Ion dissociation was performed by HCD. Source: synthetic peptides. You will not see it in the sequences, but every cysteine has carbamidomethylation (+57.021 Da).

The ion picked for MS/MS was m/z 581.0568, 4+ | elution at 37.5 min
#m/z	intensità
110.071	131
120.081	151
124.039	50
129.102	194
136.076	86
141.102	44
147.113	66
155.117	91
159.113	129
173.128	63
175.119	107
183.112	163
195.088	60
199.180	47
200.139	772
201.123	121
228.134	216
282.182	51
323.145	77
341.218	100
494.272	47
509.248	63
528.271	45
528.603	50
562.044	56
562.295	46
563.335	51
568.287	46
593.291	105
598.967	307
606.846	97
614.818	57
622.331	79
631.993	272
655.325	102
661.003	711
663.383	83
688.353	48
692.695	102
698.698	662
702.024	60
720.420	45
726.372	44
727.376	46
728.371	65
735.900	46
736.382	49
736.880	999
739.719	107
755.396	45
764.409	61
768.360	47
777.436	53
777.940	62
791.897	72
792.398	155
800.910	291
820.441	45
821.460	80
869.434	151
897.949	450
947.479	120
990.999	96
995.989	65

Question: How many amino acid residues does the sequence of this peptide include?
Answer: 19 residues.

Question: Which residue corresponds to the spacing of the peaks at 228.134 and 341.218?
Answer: It works out to 113.084, which fits leucine or isoleucine (L/I) (residue mass 113.084).

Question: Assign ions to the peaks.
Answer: 175.119 = y1 +R | 820.441 = y6 | 614.818 = y9++ +HRD | 688.353 = y10++ +F | 736.880 = y11++ +P | 800.910 = y12++ +Q | 869.434 = y13++ +H | 897.949 = y14++ +G | 598.967 = y14+++ | 947.479 = y15++ +V | 631.993 = y15+++ | 990.999 = y16++ +S | 661.003 = y16+++ | 698.698 = y17+++ +L | 228.134 = b2 +NL | 341.218 = b3 +L | 728.371 = y11-NH3++ | 791.897 = y12-H2O++ | 792.398 = y12-NH3++ | 200.139 = a2 | 173.128 = LS-CO internal | 183.112 = LS-H2O internal | 195.088 = GH internal | 201.123 = LS internal | 323.145 = GHQ internal | 110.071 = immonium H | 120.081 = immonium F

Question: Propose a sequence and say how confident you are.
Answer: NLLSVGHQPFHRDTFHFLR (confident)

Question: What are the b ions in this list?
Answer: b2 and b3.

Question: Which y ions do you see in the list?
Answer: y1, y6, y9, y10, y11, y12, y13, y14, y15, y16 and y17.

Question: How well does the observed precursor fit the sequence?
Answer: We calculate m/z 581.0567, so the error is +0.1 ppm.

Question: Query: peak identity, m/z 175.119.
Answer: At m/z 175.119 the ion is y1, which denotes the last residue (R), charge 1+.